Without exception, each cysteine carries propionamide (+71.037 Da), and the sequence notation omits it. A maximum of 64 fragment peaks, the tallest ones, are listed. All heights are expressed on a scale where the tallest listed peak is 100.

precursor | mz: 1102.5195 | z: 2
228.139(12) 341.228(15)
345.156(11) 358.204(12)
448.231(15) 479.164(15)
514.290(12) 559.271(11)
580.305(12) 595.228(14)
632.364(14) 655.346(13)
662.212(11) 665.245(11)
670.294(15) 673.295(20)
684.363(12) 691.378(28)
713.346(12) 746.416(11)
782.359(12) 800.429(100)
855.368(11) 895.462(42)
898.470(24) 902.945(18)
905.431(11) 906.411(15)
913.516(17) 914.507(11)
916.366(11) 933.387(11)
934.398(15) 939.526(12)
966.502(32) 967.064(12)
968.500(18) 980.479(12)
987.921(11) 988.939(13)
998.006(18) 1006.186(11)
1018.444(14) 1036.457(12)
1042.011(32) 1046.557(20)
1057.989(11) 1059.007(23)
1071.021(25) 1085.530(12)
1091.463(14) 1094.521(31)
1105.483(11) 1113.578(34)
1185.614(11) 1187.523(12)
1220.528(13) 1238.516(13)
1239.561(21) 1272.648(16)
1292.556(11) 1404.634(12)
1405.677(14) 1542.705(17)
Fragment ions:
y8+	895.462
y10+	1113.578
y9+	966.502
y6+	691.378
b6-NH3+	673.295
b10+	1091.463
b11-H2O+	1220.528
b11+	1238.516
y18++	988.939
y3+	358.204
b2+	228.139
b12-NH3+	1292.556
b8+	933.387
b8-NH3+	916.366
ID: NLIDSM(+15.99)DQSAFAGFSFVNPK, 90%
Chemical formula: C98H146N24O32S
Intensity explained: 24%
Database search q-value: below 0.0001
Protein match: Protein kinase C delta type (PRKCD, Q05655)
Species: Homo sapiens

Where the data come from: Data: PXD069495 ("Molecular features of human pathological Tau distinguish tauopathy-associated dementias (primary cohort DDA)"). The sample material stems from Homo sapiens. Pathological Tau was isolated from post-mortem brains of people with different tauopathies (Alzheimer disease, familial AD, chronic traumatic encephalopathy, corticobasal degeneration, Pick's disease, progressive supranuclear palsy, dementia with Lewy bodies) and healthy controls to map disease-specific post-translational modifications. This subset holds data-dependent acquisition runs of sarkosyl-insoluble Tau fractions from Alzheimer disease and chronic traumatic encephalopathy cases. Experimental condition: material: cerebral cortex; clinical group: chronic traumatic encephalopathy; extract: sarkosyl-insoluble fraction. Digestion of the proteins employed trypsin. Analysis was carried out on timsTOF Pro.